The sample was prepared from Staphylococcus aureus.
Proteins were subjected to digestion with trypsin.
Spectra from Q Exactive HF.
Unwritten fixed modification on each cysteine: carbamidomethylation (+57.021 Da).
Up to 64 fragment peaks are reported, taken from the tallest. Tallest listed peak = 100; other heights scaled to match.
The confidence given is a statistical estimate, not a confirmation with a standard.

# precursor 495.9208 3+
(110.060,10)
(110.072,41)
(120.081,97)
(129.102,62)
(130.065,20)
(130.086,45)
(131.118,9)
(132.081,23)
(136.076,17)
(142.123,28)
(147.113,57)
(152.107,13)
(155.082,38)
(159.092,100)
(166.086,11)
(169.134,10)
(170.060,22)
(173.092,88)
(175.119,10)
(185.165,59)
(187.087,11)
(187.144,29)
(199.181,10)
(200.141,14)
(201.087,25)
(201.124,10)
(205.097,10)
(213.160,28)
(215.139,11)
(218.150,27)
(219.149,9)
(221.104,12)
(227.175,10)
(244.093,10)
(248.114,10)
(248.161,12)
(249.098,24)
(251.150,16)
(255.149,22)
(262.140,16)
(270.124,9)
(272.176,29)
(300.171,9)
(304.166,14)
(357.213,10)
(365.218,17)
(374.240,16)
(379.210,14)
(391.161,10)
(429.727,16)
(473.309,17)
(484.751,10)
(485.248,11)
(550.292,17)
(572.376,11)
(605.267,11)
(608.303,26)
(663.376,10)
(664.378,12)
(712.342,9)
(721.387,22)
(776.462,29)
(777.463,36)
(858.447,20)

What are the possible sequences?
AEWLQHLNEFAK 99%

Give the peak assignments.
110.07,imm(H)
120.08,imm(F)
129.10,y(1)-H2O
130.09,y(1)-NH3
147.11,y(1)
159.09,imm(W)
173.09,a(2)
200.14,y(2)-H2O
201.09,b(2)
201.12,y(2)-NH3
218.15,y(2)
244.09,internal NE
251.15,internal HL
272.18,internal WL-CO
300.17,internal WL
365.22,y(3)
379.21,internal LQH
391.16,internal NEF
429.73,y(7)++
484.75,y(8)-H2O++
485.25,y(8)-NH3++
608.30,y(5)
721.39,y(6)
858.45,y(7)

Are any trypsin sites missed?
None present.

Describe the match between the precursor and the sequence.
Theory gives m/z 495.9210; the error is then -0.4 ppm.

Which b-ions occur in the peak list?
b2.